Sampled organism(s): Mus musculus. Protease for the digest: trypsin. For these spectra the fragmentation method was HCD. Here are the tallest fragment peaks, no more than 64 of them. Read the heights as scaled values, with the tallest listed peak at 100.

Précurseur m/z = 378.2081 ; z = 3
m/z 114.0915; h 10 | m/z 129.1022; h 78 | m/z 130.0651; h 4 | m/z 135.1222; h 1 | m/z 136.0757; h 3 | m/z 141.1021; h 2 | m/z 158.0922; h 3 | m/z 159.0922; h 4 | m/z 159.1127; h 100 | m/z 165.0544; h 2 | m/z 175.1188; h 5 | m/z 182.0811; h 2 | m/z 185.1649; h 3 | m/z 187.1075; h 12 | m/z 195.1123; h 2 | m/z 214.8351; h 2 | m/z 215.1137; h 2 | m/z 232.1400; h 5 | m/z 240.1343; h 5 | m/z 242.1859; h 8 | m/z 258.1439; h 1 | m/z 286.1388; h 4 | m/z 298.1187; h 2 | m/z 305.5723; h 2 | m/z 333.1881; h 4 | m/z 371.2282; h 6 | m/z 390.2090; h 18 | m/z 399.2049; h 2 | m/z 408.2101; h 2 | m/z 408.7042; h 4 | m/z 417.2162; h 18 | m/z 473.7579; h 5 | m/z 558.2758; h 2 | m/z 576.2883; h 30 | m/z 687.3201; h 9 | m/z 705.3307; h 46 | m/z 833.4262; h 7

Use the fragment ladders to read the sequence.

Precursor: m/z 378.2081; charge: 3+; neutral mass: 1131.602 Da.

From the C-terminus, the y series, with water plus one proton (19.018) as its origin:
y1 175.1188: +156.1010 = R
y2 232.1400: +57.0212 = G
y3 333.1881: +101.0481 = T
y4 390.2090: +57.0209 = G
y5 576.2883: +186.0793 = W
y6 705.3307: +129.0424 = E
y7 833.4262: +128.0955 = K
From the final y ion to the full peptide (MH+): 299.18 = a gap that this step does not resolve

So far the sequence reads [gap 299.18]KEWGTGR, with masses in place of the unread parts.

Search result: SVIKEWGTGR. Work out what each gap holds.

Gap 299.18 -> SVI (299.185)
The whole peptide comes to 1131.604 Da, against 1131.602 measured.

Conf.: 0.99
Matched peaks: y1-NH3 158.0922, imm(W) 159.0922, a2 159.1127, y1 175.1188, b2 187.1075, y2-NH3 215.1137, y2 232.1400, internal-KE-H2O 240.1343, internal-IK 242.1859, internal-KE 258.1439, y3 333.1881, internal-IKE 371.2282, y4 390.2090, y7-H2O²⁺ 408.2101, y7-NH3²⁺ 408.7042, y7²⁺ 417.2162, y8²⁺ 473.7579, y5-H2O 558.2758, y5 576.2883, y6-H2O 687.3201, y6 705.3307, y7 833.4262